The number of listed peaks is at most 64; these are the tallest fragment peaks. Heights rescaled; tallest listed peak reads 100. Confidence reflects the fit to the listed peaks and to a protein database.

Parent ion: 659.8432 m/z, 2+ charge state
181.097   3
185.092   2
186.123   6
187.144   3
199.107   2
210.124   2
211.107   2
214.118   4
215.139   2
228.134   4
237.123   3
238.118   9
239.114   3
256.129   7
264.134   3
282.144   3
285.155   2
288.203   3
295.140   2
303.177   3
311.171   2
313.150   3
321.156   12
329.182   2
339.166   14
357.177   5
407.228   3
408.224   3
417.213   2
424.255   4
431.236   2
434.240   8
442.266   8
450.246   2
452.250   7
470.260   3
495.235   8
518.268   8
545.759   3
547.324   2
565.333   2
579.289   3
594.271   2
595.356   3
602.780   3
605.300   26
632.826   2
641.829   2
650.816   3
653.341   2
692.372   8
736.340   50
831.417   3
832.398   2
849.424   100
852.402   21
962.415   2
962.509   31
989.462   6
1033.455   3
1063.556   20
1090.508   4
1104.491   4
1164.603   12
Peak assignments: 181.097 = internal PT-H2O, 187.144 = internal TI-CO, 199.107 = internal PT, 215.139 = internal TI, 228.134 = a(3), 238.118 = b(3)-H2O, 256.129 = b(3), 303.177 = y(3), 329.182 = a(4), 339.166 = b(4)-H2O, 357.177 = b(4), 431.236 = y(4), 442.266 = a(5), 452.250 = b(5)-H2O, 470.260 = b(5), 518.268 = y(5), 565.333 = b(6)-H2O, 605.300 = y(6), 736.340 = y(7), 831.417 = y(8)-H2O, 832.398 = y(8)-NH3, 849.424 = y(8), 962.509 = y(9), 1063.556 = y(10), 1164.603 = y(11)
Interpretation: GPTTILMSSQGAR
Reliability: confident, 99%
Also possible: none
Precursor mass error: +0.6 ppm | Explained intensity: 68% | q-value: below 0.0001 | From protein: Altered inheritance of mitochondria protein 24, mitochondrial (CTHT_0050020, G0SBE8) | Position in protein: 296-308 | Species: Chaetomium thermophilum | Observed mass: 1317.672 Da

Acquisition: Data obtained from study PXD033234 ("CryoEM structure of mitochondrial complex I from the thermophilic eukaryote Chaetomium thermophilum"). Organism of origin: Thermochaetoides thermophila. Recorded for this sample: material: purified mitochondrial complex I. The protease used was trypsin. Instrument: Orbitrap Fusion Lumos, HCD.